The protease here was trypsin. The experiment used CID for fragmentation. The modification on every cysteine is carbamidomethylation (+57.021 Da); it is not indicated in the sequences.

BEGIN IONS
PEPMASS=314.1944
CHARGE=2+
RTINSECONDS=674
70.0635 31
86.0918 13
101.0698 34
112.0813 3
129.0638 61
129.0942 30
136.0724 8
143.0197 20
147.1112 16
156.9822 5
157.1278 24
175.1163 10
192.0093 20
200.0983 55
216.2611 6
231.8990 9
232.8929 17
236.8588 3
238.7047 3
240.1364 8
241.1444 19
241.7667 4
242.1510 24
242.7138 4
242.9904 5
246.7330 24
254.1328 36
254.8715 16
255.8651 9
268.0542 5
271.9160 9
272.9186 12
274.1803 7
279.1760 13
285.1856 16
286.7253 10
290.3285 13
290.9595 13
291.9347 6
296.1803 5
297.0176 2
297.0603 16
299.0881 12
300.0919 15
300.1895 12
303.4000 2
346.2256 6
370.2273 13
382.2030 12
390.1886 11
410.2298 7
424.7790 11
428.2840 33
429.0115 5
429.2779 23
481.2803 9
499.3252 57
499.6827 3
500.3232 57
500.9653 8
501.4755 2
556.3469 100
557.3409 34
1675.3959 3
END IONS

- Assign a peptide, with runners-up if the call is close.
  AGALPAK - high

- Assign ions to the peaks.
  556.3469 (y6+), 129.0638 (b2+), 499.3252 (y5+), 101.0698 (a2+), 428.2840 (y4+), 70.0635 (immonium P), 242.1510 (internal-GAL), 147.1112 (y1+), 481.2803 (b6+)

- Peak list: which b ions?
  b2 and b6.